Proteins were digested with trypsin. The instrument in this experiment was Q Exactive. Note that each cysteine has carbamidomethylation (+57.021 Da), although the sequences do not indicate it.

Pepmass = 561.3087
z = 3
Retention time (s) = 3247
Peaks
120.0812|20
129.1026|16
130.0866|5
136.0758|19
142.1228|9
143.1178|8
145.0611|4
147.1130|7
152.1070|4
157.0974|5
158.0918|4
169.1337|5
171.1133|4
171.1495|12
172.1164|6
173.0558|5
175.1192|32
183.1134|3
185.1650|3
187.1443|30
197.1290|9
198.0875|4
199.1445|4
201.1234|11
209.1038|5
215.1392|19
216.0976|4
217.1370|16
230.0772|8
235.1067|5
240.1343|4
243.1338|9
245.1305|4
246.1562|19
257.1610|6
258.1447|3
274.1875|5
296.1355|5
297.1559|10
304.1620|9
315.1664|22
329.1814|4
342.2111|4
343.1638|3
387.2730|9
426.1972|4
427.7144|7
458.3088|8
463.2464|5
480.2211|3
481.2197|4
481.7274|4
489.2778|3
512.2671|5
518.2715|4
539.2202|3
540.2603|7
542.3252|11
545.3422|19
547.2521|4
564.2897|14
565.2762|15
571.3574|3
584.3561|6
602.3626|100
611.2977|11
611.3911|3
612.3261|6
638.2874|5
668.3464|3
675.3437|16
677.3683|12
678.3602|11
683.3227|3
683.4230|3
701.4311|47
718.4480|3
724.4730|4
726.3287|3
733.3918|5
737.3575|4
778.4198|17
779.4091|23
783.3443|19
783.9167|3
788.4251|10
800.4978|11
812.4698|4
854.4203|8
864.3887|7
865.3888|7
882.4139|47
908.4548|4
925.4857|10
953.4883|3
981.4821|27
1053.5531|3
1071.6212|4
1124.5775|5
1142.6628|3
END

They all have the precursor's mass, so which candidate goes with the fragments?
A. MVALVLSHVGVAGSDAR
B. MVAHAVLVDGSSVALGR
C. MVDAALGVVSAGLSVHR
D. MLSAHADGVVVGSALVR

(D)
Count the b and y ions that match: 3 for A, 2 for B, 1 for C and 17 for D.

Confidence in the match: 99%
Fragment ions: internal GV-CO (129.10), internal GS (145.06), internal GV (157.10), y1-NH3 (158.09), internal VV-CO (171.15), internal DG (173.06), y1 (175.12), internal LS-H2O (183.11), internal GSA-H2O (198.09), internal VV (199.14), internal LS (201.12), internal AH (209.10), internal GSA (216.10), a2 (217.14), b2 (245.13), y2-NH3 (257.16), y2 (274.19), internal SAH (296.14), internal VGSA (315.17), internal GSAL (329.18), y7-H2O(2+) (342.21), internal ADGV (343.16), y3 (387.27), y4 (458.31), a5 (512.27), b5 (540.26), y5 (545.34), y6-H2O (584.36), y6 (602.36), b6 (611.30), y7-H2O (683.42), y7 (701.43), b7 (726.33), b8 (783.34), y8 (800.50), a9 (854.42), b9 (882.41), a10 (953.49), b10 (981.48), y11 (1071.62), y12 (1142.66)